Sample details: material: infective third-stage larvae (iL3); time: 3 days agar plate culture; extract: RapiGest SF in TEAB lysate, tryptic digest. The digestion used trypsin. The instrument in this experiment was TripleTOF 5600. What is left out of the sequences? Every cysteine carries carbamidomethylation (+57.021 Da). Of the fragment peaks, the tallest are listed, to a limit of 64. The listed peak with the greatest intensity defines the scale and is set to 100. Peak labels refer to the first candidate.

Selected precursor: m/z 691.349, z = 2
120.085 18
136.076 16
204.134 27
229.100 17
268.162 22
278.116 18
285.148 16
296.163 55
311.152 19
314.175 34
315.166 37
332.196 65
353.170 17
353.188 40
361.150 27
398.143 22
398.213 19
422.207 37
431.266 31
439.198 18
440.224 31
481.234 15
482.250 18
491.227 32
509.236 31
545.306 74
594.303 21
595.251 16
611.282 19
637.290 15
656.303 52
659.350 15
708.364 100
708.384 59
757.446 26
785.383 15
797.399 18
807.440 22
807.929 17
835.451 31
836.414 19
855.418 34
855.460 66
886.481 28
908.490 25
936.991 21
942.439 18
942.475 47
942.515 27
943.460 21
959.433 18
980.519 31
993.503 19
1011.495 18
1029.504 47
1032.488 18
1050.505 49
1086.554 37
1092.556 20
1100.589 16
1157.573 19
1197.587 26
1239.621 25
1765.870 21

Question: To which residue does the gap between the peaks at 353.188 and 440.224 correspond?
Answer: Gap: 87.036 | Match: serine (S) | Residue mass: 87.032

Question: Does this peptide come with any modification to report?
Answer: Yes, namely cyclisation to pyroglutamate on the N-terminus.

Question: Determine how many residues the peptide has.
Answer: It has 13 residues.

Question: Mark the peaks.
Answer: 204.134 = y2 +GK | 332.196 = y3 +Q | 431.266 = y4 +V | 545.306 = y5 +N | 708.364 = y6 +Y | 855.460 = y7 +F | 942.475 = y8 +S | 1029.504 = y9 +S | 1157.573 = y11 +AG | 296.163 = b3 +[Gln->pyro-Glu]-QLA | 353.188 = b4 +G | 440.224 = b5 +S | 1050.505 = b10 | 315.166 = y3-NH3 | 1011.495 = y9-H2O | 422.207 = b5-H2O | 509.236 = b6-H2O | 656.303 = b7-H2O | 1032.488 = b10-H2O | 268.162 = a3 | 278.116 = YN internal | 136.076 = immonium Y

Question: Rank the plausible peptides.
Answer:
1. [Gln->pyro-Glu]-QLAGSSFYNVQGK (99%)